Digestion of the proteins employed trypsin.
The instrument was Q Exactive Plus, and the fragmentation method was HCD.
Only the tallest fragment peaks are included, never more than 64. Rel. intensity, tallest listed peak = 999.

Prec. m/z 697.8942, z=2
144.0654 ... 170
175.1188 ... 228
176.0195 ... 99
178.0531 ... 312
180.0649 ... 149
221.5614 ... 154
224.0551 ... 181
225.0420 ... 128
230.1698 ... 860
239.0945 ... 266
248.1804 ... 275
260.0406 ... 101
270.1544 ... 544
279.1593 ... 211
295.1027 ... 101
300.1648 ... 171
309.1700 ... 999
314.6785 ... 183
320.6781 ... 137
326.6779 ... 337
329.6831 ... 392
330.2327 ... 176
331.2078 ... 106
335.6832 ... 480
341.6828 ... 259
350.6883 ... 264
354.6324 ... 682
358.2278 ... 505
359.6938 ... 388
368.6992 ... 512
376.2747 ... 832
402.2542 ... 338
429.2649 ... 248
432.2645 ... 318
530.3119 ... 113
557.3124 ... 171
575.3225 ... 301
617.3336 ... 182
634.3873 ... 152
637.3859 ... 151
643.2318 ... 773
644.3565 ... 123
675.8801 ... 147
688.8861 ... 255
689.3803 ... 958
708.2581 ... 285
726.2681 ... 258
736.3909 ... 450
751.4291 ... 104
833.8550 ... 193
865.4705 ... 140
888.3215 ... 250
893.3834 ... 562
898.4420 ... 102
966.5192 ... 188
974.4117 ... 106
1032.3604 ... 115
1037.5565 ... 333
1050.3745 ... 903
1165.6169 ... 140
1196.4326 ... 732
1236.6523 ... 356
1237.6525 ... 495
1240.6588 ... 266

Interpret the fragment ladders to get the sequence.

The precursor m/z of 697.8942 at charge 2+ translates to a neutral mass of 1393.774 Da.

The y ladder begins at 19.018 (water plus a proton) and is read from the C-terminus:
y1 376.2747: +357.2569 = K(+229.16)
y? 637.3859: +261.1112 = a gap that could be F + N
y? 751.4291: +114.0432 = N
y? 865.4705: +114.0414 = N
y? 966.5192: +101.0487 = T
y? 1037.5565: +71.0373 = A
Delta mass, final y ion to intact peptide (MH+): 357.22 = Q with the terminal +229.16

b ions: N-terminus first, starting mass one proton (1.007):
b1 358.2278: +357.2205 = Q with the terminal +229.16
b2 429.2649: +71.0371 = A
b3 530.3119: +101.0470 = T
b4 644.3565: +114.0446 = N

These steps get as far as [TMT6plex]-QATNN<261.1112>K[TMT6plex], leaving the gaps open.

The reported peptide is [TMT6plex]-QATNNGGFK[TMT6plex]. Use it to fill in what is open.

GGF weighs 261.111, for the gap of 261.1112.
The whole peptide comes to 1393.772 Da, against 1393.774 measured.

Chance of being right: 99%
Assigned peaks: 376.2747 [y1], 637.3859 [y4], 751.4291 [y5], 865.4705 [y6], 966.5192 [y7], 1037.5565 [y8], 358.2278 [b1], 429.2649 [b2], 530.3119 [b3], 644.3565 [b4], 330.2327 [a1], 688.8861 [precursor-H2O²⁺], 689.3803 [precursor-NH3²⁺], 230.1698 [tag ion]